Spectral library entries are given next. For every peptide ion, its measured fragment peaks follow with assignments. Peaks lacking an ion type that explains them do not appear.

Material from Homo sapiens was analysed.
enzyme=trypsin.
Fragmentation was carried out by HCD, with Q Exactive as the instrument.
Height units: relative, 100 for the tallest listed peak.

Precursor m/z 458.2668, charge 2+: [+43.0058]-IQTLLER
112.087, 3 [imm. R-NH3]
129.102, 74 [a1]
157.097, 27 [b1]
157.108, 3 [y1-H2O]
158.093, 7 [y1-NH3]
175.119, 100 [y1]
187.144, 7 [internal TL-CO]
197.128, 18 [internal TL-H2O]
215.139, 12 [internal TL]
225.123, 20 [internal LE-H2O]
243.133, 7 [internal LE]
268.129, 3 [b2-NH3]
285.157, 7 [b2]
287.135, 13 [y2-NH3]
304.161, 27 [y2]
368.193, 20 [b3-H2O]
371.215, 7 [y6-H2O++]
400.218, 6 [y3-NH3]
417.245, 64 [y3]
530.328, 38 [y4]
614.349, 4 [y5-NH3]
631.376, 58 [y5]
Assignment confidence: fairly high

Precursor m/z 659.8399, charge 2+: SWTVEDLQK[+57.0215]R
159.091, 10 [imm. W]
173.128, 57 [internal TV-CO]
175.119, 48 [y1]
183.113, 8 [internal TV-H2O]
201.123, 35 [internal TV]
246.124, 100 [a2]
274.118, 95 [b2]
357.156, 35 [b3-H2O]
360.232, 9 [y2]
375.166, 8 [b3]
423.220, 7 [y6++]
488.296, 8 [y3]
601.383, 62 [y4]
716.406, 42 [y5]
845.457, 51 [y6]
944.522, 31 [y7]
Assignment confidence: fairly high

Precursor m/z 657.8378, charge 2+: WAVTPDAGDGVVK
129.103, 17 [y1-H2O]
130.086, 3 [y1-NH3]
143.118, 3 [internal AV-CO]
147.113, 11 [y1]
159.092, 52 [imm. W]
171.113, 4 [internal AV]
173.129, 10 [internal VT-CO]
201.123, 26 [internal VT]
213.088, 4 [internal PD]
230.129, 62 [a2]
246.181, 5 [y2]
258.124, 100 [b2]
284.122, 3 [internal PDA]
341.145, 3 [internal PDAG]
357.190, 12 [b3]
402.271, 18 [y4]
429.222, 5 [y9++]
440.227, 3 [b4-H2O]
456.173, 4 [internal PDAGD]
574.319, 3 [y6]
645.357, 13 [y7]
760.383, 5 [y8]
857.430, 19 [y9]
958.481, 6 [y10]
Assignment confidence: high